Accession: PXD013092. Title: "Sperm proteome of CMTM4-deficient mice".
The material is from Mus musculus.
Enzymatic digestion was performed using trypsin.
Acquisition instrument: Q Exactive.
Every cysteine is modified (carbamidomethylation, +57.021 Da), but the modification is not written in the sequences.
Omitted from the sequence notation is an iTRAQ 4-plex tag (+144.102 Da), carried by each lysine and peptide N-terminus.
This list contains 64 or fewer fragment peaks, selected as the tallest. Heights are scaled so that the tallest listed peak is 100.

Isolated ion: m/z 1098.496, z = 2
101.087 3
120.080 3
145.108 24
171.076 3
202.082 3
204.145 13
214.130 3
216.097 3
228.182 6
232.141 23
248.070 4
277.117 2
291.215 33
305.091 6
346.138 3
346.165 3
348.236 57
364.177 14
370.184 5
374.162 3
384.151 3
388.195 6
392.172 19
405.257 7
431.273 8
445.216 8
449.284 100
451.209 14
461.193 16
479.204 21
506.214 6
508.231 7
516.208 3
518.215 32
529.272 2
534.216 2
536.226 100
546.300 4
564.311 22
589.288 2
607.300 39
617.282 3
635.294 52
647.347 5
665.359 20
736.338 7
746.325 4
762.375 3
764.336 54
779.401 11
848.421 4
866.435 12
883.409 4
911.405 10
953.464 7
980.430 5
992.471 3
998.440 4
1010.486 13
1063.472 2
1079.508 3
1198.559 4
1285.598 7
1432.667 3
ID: SCSGVEFSTSGSSNTDTGK, 99%
Modifications: only the fixed ones
Formula: C82[13C]6H142N24[15N]2O37S
Calculated mass: 2194.9892 Da
Matched intensity: 93%
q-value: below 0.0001
Protein: Non-selective voltage-gated ion channel VDAC2 (Vdac2, Q60930)
Taxon: Mus musculus
Neutral mass: 2194.977 Da
Ion assignments: 120.080 [immonium F], 145.108 [cleaved tag], 202.082 [SN internal], 204.145 [a1], 216.097 [NT internal], 232.141 [b1], 248.070 [CS internal], 277.117 [EF internal], 291.215 [y1], 305.091 [CSG internal], 346.138 [GSSN internal], 348.236 [y2], 364.177 [a2], 374.162 [b2-18], 392.172 [b2], 431.273 [y3-18], 449.284 [y3], 451.209 [a3], 461.193 [b3-18], 479.204 [b3], 508.231 [a4], 518.215 [b4-18], 536.226 [b4], 546.300 [y4-18], 564.311 [y4], 607.300 [a5], 617.282 [b5-18], 635.294 [b5], 647.347 [y5-18], 665.359 [y5], 736.338 [a6], 746.325 [b6-18], 762.375 [y6-17], 764.336 [b6], 779.401 [y6], 848.421 [y7-18], 866.435 [y7], 883.409 [a7], 911.405 [b7], 953.464 [y8], 980.430 [b8-18], 992.471 [y9-18], 998.440 [b8], 1010.486 [y9], 1079.508 [y10-18], 1198.559 [y11], 1285.598 [y12], 1432.667 [y13]